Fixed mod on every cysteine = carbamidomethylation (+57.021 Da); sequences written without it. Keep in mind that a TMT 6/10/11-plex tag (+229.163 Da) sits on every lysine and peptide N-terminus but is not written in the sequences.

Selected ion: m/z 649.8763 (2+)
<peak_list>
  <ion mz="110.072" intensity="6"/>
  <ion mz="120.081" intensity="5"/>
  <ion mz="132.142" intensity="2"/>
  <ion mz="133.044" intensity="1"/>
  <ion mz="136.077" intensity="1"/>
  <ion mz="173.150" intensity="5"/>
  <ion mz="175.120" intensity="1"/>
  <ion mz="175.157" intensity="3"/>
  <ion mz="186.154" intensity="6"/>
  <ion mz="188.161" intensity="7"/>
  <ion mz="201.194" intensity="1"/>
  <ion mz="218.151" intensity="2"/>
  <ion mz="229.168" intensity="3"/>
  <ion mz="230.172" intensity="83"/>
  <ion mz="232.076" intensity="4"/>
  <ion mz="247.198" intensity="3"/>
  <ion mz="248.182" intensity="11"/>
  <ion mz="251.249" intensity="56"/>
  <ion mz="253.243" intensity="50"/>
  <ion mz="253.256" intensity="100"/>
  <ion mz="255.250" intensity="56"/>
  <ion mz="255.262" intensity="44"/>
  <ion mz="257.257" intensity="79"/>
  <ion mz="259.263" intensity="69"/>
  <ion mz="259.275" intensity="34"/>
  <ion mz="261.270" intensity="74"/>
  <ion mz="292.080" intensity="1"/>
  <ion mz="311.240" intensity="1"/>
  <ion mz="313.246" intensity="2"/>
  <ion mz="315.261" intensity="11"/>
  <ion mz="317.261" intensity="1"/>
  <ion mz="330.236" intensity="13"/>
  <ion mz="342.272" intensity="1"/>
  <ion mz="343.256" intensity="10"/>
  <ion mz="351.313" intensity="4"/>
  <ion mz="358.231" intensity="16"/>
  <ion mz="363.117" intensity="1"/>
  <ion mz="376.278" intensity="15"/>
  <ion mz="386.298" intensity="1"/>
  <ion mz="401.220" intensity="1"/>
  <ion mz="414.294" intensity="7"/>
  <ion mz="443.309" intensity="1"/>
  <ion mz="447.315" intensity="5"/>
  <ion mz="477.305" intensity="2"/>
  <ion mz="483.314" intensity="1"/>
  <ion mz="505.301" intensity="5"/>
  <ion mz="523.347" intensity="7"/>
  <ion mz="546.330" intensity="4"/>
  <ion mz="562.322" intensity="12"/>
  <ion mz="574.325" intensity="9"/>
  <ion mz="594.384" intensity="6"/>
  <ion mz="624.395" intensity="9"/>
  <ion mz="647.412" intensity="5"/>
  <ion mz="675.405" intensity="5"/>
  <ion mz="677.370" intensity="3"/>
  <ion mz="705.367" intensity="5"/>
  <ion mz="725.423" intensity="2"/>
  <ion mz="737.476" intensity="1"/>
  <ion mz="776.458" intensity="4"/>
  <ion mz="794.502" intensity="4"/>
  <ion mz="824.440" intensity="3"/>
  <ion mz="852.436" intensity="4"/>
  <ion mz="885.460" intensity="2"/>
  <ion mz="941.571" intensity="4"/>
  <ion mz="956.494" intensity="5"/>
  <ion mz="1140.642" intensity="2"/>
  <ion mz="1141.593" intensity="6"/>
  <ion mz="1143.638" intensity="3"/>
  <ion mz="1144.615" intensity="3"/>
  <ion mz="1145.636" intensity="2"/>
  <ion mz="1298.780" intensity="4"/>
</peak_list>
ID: IACMFAK [90%]
Chemical formula: C53[13C]8H101N11[15N]2O13S2 | Monoisotopic mass: 1297.7292 Da | Mass error: +6.8 ppm | Matched intensity: 20% | Bonds covered: 6 of 6 | From protein: Protein ABHD13 (MGAL_10B031249, A0A8B6H247) | Species: Mytilus galloprovincialis | Measured neutral mass: 1297.738 Da | Residues whose order the peaks leave open: none
Annotation:
376.278: y1
447.315: y2
594.384: y3
725.423: y4
885.460: y5
956.494: y6
343.256: b1
414.294: b2
574.325: b3
705.367: b4
852.436: b5
315.261: a1
386.298: a2
546.330: a3
677.370: a4
824.440: a5
120.081: imm(F)
133.044: imm(C(cam))
230.172: whole tag

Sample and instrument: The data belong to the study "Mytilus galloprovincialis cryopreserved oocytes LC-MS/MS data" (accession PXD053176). The sample was obtained from Mytilus galloprovincialis. Sample conditions: material: oocytes; multiplexed conditions: seawater control, DMSO 1.5 M, ethylene glycol 1.5 M, each cryoprotectant with flash freezing or monitored slow freezing; fraction: 8. Protein cleavage by trypsin. The instrument used was LTQ Orbitrap Elite.